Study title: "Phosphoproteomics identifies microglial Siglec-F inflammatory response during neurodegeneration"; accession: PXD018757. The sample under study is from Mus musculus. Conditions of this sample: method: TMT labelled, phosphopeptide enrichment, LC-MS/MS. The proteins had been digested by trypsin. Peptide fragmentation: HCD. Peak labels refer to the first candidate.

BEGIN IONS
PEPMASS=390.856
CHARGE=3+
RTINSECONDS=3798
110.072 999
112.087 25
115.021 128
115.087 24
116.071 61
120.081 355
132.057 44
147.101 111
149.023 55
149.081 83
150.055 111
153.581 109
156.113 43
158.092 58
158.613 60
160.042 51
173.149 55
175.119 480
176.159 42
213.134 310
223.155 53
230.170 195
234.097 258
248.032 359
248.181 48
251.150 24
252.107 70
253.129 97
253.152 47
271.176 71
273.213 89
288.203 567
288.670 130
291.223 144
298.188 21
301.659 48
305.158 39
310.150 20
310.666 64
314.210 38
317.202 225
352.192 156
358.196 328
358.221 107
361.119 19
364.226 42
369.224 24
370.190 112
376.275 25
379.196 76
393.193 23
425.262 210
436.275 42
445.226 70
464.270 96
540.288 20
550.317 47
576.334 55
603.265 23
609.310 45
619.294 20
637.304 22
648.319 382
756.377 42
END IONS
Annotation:
175.119	y1 +R
288.203	y2 +I
425.262	y3 +H
213.134	y3^2
540.288	y4 +D
317.202	b1 +(tmt)-S
464.270	b2 +F
158.092	y1-NH3
271.176	y2-NH3
609.310	y5-H3PO4
305.158	y5-H3PO4^2
756.377	y6-H3PO4
648.319	b4-H3PO4
393.193	b5-H3PO4^2
436.275	a2
358.196	precursor-H3PO4^3
223.155	internal-HI-CO
251.150	internal-HI
110.072	H immonium
112.087	R-NH3 immonium
120.081	F immonium
230.170	cleaved tag
Potential peptides:
1. (tmt)-SFS(ph)DHIR	near certain
PTMs: a TMT 6/10/11-plex tag on the N-terminus and phosphorylation on S3; Chemical formula: C45[13C]4H77N13[15N]O17P; Backbone bonds with an ion: 6 of 6; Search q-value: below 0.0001; Protein: Isoform 2 of Rho GTPase-activating protein 7 (Dlc1, Q9R0Z9-2); Location: 20-26; Precursor neutral mass: 1169.546 Da